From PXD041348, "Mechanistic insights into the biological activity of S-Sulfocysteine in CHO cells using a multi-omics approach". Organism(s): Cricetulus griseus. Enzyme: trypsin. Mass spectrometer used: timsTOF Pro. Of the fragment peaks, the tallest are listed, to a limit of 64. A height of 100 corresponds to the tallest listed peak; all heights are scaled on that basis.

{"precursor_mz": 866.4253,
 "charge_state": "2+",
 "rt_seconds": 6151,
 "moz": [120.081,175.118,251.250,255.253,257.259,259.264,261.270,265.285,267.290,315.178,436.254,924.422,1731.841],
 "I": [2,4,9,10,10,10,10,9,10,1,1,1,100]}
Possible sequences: {"[TMTpro]-MGLAMGSAGGASFDR": "possible, 60%", "anything else": "possible, 40%"}
Precursor neutral mass: 1730.836 Da
Marked peaks:
F immonium 120.08
y1 175.12
b1 436.25
y10 924.42
prec 1731.84